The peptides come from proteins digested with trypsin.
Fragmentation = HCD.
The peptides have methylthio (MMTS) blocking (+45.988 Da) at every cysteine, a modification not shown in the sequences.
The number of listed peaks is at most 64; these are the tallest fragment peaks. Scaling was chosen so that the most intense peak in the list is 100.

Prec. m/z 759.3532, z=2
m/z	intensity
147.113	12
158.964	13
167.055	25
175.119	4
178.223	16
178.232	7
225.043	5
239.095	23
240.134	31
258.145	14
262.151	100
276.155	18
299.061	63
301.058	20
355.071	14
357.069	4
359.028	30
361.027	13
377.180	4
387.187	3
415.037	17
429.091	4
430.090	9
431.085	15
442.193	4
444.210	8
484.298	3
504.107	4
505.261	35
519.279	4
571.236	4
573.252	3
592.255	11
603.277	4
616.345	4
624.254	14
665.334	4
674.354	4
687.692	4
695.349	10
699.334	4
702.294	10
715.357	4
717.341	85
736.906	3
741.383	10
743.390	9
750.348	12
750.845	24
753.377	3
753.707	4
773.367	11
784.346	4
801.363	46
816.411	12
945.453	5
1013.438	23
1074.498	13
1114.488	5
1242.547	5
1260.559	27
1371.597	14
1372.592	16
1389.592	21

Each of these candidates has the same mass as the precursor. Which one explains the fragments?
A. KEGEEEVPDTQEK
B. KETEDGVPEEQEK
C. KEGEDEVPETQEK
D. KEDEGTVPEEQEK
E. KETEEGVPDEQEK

Candidate A. The b and y ion matches total 18 for A, 8 for B, 12 for C, 8 for D and 10 for E.

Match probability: 99%
Matched peaks: 717.341 (y6+), 801.363 (b7+), 505.261 (y4+), 240.134 (b2-H2O+), 1260.559 (y11+), 750.845 (precursor-NH3++), 1013.438 (b9+), 1389.592 (y12+), 276.155 (y2+), 1372.592 (b12+ iso1), 1371.597 (b12+), 258.145 (b2+), 1074.498 (y9+), 147.113 (y1+), 816.411 (y7+), 750.348 (precursor-H2O++), 773.367 (a7+), 702.294 (b6+), 444.210 (b4+), 1114.488 (b10+), 1242.547 (b11+), 945.453 (y8+), 571.236 (internal PDTQE), 699.334 (y6-H2O+), 442.193 (internal PDTQ), 573.252 (b5+), 387.187 (y3-NH3+)